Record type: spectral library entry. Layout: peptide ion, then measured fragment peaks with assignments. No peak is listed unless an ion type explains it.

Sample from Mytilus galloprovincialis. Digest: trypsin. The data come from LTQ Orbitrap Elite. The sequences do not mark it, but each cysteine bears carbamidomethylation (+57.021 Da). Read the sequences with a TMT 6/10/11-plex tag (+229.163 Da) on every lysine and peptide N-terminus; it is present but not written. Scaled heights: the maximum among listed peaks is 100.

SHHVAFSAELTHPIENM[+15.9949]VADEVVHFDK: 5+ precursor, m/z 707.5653
102.054,3 "immonium E";
110.071,100 "immonium H";
120.081,7 "immonium F";
183.149,9 "internal PI-CO";
211.120,2 "internal TH-CO";
211.144,3 "internal PI";
230.170,9 "tag ion";
235.119,2 "internal HP";
237.135,3 "internal HV";
239.115,2 "internal TH";
257.140,3 "internal HF-CO";
262.086,2 "internal NM[+15.9949]";
285.135,3 "internal HF";
288.120,2 "internal SAE";
296.164,3 "b3^2+";
316.114,2 "internal ADE";
317.202,8 "b1";
340.187,2 "internal PIE";
345.697,3 "b4^2+";
376.276,16 "y1";
426.266,11 "a2";
435.187,2 "internal FSAE";
436.252,3 "b2-H2O";
454.233,2 "internal PIEN";
454.261,62 "b2";
481.241,2 "internal ELTH";
491.302,16 "y2";
563.324,3 "a3";
591.320,15 "b3";
638.371,32 "y3";
690.389,5 "b4";
761.427,4 "b5";
775.429,34 "y4";
874.500,12 "y5";
973.570,3 "y6";
1217.643,2 "y8";
1288.670,6 "y9"
Assignment confidence: very likely, 95%